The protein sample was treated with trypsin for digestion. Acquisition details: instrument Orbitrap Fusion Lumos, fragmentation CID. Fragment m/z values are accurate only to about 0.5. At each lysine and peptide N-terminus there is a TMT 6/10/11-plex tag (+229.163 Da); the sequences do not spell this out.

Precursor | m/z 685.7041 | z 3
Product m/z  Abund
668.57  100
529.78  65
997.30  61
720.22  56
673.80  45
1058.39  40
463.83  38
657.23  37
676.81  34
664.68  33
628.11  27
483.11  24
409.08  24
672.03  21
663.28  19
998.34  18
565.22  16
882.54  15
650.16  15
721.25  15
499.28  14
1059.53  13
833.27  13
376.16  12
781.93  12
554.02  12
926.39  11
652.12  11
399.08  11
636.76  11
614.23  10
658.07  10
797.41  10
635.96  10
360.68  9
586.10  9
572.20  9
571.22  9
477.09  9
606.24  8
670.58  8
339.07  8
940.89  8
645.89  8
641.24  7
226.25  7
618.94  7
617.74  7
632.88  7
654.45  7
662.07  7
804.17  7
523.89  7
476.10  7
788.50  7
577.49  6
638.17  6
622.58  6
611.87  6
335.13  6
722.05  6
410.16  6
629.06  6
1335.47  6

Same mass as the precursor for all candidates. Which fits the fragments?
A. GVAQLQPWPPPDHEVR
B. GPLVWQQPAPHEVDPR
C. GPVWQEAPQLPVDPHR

C = GPVWQEAPQLPVDPHR.

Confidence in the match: 0.99
Fragment assignments:
m/z 335.13: b4^2
m/z 360.68: y6^2
m/z 399.08: b5^2
m/z 409.08: y3
m/z 410.16: y3 13C
m/z 463.83: b6^2
m/z 483.11: b3
m/z 499.28: b7^2
m/z 529.78: y9^2
m/z 565.22: y10^2
m/z 606.24: y5-NH3
m/z 611.87: b9^2
m/z 641.24: a4
m/z 668.57: b10^2
m/z 720.22: y6
m/z 721.25: y6 13C
m/z 797.41: b5
m/z 833.27: y7
m/z 926.39: b6
m/z 940.89: b15^2
m/z 997.30: b7
m/z 998.34: b7 13C
m/z 1058.39: y9
m/z 1059.53: y9 13C
m/z 1335.47: b10